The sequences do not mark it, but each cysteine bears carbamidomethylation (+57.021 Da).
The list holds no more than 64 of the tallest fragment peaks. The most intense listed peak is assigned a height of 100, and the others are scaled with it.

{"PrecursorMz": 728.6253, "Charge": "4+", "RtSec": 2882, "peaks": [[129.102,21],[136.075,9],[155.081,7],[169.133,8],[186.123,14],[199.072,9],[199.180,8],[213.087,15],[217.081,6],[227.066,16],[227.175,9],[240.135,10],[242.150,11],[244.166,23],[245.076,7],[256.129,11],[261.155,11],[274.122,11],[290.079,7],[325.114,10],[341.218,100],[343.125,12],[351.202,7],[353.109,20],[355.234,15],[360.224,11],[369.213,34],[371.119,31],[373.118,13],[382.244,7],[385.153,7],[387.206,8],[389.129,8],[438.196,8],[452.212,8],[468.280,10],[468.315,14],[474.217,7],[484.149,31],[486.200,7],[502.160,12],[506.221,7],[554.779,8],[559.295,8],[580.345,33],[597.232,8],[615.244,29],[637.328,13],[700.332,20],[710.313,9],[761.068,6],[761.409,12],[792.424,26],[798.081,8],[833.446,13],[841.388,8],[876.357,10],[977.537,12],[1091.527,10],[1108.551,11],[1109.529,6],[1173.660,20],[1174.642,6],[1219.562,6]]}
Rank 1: EDGSLQGPIGNQHIYQPVGKPDPAAPPK at M+1
Posterior probability: 0.90
Mods: none | Explained intensity: 43% | Bonds covered: 11 of 27 | Source protein: Focal adhesion kinase 1 (PTK2, Q05397) | Residues: 847-874 | Neutral mass: 2910.472 Da (M+1 peak) | Residues whose order the peaks leave open: E1-D2, G3-S4, L5-Q6, G7-Q16, P17-V18, G19-K20, P27-K28
Fragment ions: y(1)-H2O (129.102) | imm Y (136.075) | a(2) (217.081) | b(2)-H2O (227.066) | internal-PAA (240.135) | y(5)++ (242.150) | y(2) (244.166) | b(2) (245.076) | y(3) (341.218) | b(4)-H2O (371.119) | internal-PVGK (382.244) | b(4) (389.129) | internal-PDPAA (452.212) | y(6) (580.345) | y(22)+++ (761.068) | y(22)+++ iso1 (761.409) | y(8) (792.424) | y(10) (977.537) | b(21)++ (1108.551) | y(12) (1173.660)

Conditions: The biological source of the sample is Homo sapiens. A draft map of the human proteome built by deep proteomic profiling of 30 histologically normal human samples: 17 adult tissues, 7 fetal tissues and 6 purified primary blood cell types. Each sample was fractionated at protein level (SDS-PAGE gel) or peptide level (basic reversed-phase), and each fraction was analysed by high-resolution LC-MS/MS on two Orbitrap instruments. Sample conditions: clinical group: histologically normal; time: adult; material: B cells; extract: basic reversed-phase peptide fractionation; method: basic reversed-phase fractionation, LTQ Orbitrap Elite; fraction: 06. Peptides were produced with trypsin as the protease. Acquired with HCD fragmentation.